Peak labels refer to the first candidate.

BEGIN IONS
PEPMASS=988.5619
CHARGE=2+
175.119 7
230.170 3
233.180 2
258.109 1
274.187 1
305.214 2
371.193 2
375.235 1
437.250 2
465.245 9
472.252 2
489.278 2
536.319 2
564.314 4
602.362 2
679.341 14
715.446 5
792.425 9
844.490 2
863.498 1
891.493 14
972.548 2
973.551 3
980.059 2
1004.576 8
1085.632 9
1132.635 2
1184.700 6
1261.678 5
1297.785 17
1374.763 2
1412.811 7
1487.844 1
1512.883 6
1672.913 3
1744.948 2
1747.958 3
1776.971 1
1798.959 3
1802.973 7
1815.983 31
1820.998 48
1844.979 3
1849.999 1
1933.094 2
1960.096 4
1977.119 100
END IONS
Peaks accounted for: 175.119 is y1 +R; 274.187 is y2 +V; 375.235 is y3 +T; 489.278 is y4 +N; 602.362 is y5 +I; 715.446 is y6 +L; 844.490 is y7 +E; 972.548 is y8 +Q; 1085.632 is y9 +I; 1184.700 is y10 +V; 1297.785 is y11 +L; 1412.811 is y12 +D; 465.245 is b1 +[TMTpro]-C[Carbamidomethyl]; 564.314 is b2 +V; 679.341 is b3 +D; 792.425 is b4 +L; 891.493 is b5 +V; 1004.576 is b6 +I; 1132.635 is b7 +Q; 1261.678 is b8 +E; 1374.763 is b9 +L; 1487.844 is b10 +I; 472.252 is y4-NH3; 437.250 is a1; 536.319 is a2; 863.498 is a5; 371.193 is internal-IQE; 305.214 is tag ion
Interpretation: [TMTpro]-C[Carbamidomethyl]VDLVIQELINTVR - 99%
Chemical formula: C80[13C]7H151N21[15N]2O26S
Calculated mass: 1975.1097 Da
Intensity explained: 39%
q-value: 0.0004
Observed mass: 1975.109 Da
Order taken from the database: none

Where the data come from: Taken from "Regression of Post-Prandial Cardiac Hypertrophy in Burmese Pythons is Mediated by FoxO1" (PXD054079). The sample was obtained from Python bivittatus. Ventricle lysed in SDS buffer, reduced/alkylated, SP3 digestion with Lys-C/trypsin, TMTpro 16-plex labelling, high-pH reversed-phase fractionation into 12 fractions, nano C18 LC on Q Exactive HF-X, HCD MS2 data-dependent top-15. Experimental condition: material: heart ventricle tissue; mixed: pooled feeding timepoints (TMT multiplex). Peptides were generated by digestion with trypsin. Acquisition was done on Q Exactive HF-X. Charge deconvolution was applied to those fragments whose charge was readable.